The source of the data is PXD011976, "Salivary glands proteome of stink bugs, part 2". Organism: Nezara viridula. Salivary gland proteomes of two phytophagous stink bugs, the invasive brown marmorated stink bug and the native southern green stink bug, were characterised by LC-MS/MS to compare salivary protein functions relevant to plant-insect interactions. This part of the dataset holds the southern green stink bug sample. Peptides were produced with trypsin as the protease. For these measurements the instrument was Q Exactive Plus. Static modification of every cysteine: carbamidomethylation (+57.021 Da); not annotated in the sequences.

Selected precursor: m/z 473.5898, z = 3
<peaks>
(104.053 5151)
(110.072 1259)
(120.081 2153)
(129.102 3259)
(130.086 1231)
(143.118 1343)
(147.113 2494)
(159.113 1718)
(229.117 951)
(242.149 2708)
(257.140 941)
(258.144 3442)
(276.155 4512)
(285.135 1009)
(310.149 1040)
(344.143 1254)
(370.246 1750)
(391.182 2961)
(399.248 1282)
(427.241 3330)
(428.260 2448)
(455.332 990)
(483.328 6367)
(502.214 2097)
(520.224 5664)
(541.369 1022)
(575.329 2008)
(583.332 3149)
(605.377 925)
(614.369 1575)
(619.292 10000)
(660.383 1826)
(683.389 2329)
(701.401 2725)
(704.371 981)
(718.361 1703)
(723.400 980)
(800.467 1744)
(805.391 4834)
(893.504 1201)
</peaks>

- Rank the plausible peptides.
  KLQIMSVVEDEK
Estimated probability: 99%

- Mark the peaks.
  147.11 is y1, 276.16 is y2, 391.18 is y3, 520.22 is y4, 619.29 is y5, 310.15 is y5++, 718.36 is y6, 805.39 is y7, 370.25 is b3, 483.33 is b4, 614.37 is b5, 701.40 is b6, 800.47 is b7, 129.10 is y1-H2O, 130.09 is y1-NH3, 258.14 is y2-H2O, 502.21 is y4-H2O, 683.39 is b6-H2O, 455.33 is a4, 229.12 is int. VE, 242.15 is int. LQ, 344.14 is int. VED, 104.05 is imm M
Likely co-fragmented peptide: RGNVVGIQTSFLK (3+), giving 427.24 is b4, 583.33 is b6, 723.40 is y6, 893.50 is y8